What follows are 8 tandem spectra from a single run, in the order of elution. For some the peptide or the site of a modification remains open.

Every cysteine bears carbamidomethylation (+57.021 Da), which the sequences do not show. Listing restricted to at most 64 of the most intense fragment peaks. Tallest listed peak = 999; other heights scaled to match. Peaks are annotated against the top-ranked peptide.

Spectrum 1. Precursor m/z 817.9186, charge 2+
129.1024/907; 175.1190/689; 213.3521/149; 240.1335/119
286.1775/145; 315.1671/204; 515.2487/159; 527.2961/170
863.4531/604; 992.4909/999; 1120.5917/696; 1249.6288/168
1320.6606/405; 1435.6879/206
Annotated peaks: 992.4909 (y8), 1120.5917 (y9), 175.1190 (y1), 863.4531 (y7), 1320.6606 (y11), 1435.6879 (y12), 315.1671 (b3), 1249.6288 (y10), 515.2487 (b5)
Peptide call: KADAEKEAMMLLER (99%)

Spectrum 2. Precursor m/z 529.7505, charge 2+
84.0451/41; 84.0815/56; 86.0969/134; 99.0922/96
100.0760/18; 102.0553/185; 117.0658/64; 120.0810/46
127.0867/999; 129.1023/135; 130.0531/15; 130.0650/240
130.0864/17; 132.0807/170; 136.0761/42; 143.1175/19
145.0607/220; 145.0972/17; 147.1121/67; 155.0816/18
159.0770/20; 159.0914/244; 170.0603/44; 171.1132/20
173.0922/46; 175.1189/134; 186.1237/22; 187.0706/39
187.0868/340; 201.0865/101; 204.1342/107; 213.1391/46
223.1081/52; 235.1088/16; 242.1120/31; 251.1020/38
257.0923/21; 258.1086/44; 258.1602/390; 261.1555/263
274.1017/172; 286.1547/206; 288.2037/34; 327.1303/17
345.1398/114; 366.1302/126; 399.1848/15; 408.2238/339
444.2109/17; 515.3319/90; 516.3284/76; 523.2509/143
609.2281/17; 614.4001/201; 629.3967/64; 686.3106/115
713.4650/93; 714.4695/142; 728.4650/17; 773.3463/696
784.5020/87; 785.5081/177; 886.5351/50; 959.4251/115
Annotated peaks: 773.3463 (y7), 258.1602 (a2), 408.2238 (y4), 261.1555 (y3), 159.0914 (imm W), 286.1547 (b2), 523.2509 (y5), 129.1023 (y1-H2O), 366.1302 (int SYD), 686.3106 (y6), 959.4251 (y8), 204.1342 (y2), 147.1121 (y1), 84.0815 (imm K-NH3), 120.0810 (imm F), 136.0761 (imm Y), 186.1237 (y2-H2O), 130.0864 (y1-NH3)
Peptide call: VWSYDFGGK (99%)
Apparently also in the isolation window: SGEAVVNLLR (2+, m/z 529.30): 145.0607 (b2), 175.1189 (y1), 274.1017 (b3), 288.2037 (y2), 345.1398 (b4), 444.2109 (b5), 515.3319 (y4), 614.4001 (y5), 713.4650 (y6), 784.5020 (y7)

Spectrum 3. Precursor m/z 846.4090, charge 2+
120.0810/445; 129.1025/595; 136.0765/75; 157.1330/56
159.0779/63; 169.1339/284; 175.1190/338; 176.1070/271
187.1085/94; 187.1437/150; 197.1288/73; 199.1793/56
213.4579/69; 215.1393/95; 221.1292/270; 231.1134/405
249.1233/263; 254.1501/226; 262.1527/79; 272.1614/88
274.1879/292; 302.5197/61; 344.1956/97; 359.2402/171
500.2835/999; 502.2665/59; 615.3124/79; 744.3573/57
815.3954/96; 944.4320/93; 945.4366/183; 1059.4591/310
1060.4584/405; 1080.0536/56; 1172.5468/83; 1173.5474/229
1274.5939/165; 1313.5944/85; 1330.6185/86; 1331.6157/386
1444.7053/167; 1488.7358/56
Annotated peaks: 500.2835 (y4), 120.0810 (imm F), 231.1134 (b2-H2O), 1060.4584 (y9 iso1), 175.1190 (y1), 1059.4591 (y9), 274.1879 (y2), 221.1292 (a2), 249.1233 (b2), 254.1501 (int TLG-H2O), 187.1437 (int TL-CO), 344.1956 (b3-H2O), 815.3954 (y7), 215.1393 (int TL), 944.4320 (y8), 272.1614 (int TLG), 1330.6185 (y12), 1313.5944 (y12-NH3), 1172.5468 (y10), 615.3124 (y5), 197.1288 (int TL-H2O), 159.0779 (int GT), 502.2665 (b5-H2O), 744.3573 (y6)
Peptide call: FTLGTLDEAEDPEVR (99%)

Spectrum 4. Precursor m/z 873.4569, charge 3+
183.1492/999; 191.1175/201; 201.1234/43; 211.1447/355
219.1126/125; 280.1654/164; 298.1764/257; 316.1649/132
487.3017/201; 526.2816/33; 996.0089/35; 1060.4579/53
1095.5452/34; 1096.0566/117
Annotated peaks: 298.1764 (int PIS), 191.1175 (a2), 487.3017 (y4), 280.1654 (int PIS-H2O), 316.1649 (b3), 219.1126 (b2), 1095.5452 (y19++)
Peptide call: AFPISIDTEPYLELAAREDIQAR (60%) / anything else (40%)

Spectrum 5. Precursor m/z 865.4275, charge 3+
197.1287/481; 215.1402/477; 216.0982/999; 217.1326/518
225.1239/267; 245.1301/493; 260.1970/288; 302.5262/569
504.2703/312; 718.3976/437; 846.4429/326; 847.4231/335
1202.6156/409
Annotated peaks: 217.1326 (int FP-CO), 245.1301 (int FP), 215.1402 (a2), 718.3976 (y6), 1202.6156 (y10), 846.4429 (y7), 504.2703 (y4), 260.1970 (y2), 225.1239 (b2-H2O)
Peptide call: ELEEAFPFAETQDQLQTIDEIK (60%) / anything else (40%)

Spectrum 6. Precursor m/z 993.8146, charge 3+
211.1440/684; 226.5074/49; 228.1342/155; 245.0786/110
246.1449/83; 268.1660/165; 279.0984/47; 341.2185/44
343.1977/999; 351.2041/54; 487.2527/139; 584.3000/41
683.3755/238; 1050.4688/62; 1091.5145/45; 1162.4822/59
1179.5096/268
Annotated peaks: 343.1977 (y4), 211.1440 (int PI), 1179.5096 (b10), 268.1660 (int PVA), 228.1342 (b2), 245.0786 (int DE), 246.1449 (y3), 1162.4822 (b10-NH3), 279.0984 (int YD), 341.2185 (b3), 584.3000 (int PVATTN)
Peptide call: NIIM[+15.9949]NDFADEIAAIYDEPVATTNVPIGG (60%) / anything else (40%)

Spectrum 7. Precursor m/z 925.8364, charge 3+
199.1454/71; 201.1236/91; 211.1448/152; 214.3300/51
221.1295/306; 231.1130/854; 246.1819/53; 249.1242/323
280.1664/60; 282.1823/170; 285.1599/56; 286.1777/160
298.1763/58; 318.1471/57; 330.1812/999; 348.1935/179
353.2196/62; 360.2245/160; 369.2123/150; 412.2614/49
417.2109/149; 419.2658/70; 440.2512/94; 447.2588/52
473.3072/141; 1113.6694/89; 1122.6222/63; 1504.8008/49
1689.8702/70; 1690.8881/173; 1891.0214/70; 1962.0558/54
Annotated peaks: 330.1812 (b3-H2O), 231.1130 (b2-H2O), 249.1242 (b2), 221.1295 (a2), 348.1935 (b3), 282.1823 (int PLA), 360.2245 (y3), 286.1777 (int VVS), 211.1448 (int PL), 369.2123 (int SPLA), 473.3072 (y4), 440.2512 (int PLAAS), 201.1236 (int TV), 1113.6694 (y9), 199.1454 (int VV), 1689.8702 (y14), 419.2658 (a4), 353.2196 (int PLAA), 280.1664 (int SPL-H2O), 298.1763 (int SPL), 246.1819 (y2), 447.2588 (b4), 1504.8008 (y12)
Peptide call: FTVVSPLAASLGQFEDILREELNVK (90%)

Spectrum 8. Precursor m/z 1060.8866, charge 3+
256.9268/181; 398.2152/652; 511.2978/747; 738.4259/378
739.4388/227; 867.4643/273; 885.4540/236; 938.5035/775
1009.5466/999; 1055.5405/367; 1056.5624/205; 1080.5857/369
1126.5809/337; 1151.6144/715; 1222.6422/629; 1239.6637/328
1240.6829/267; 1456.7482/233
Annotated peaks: 1009.5466 (y11), 938.5035 (y10), 511.2978 (y5), 1151.6144 (y13), 398.2152 (y4), 1222.6422 (y14), 738.4259 (y8), 1080.5857 (y12), 1055.5405 (b10), 1126.5809 (b11), 1239.6637 (b12), 867.4643 (y9), 885.4540 (b8), 1456.7482 (y16)
Peptide call: TLTGFEHVAVALADGLESFAAAAAEGAVLGGHK (90%)

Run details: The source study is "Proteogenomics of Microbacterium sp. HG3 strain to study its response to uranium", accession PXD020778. Biological source: Microbacterium sp. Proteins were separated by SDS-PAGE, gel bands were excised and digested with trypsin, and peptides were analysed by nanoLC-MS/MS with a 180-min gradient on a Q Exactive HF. Sample conditions: strain: HG3. Enzyme: trypsin. Note that the instrument was Q Exactive HF.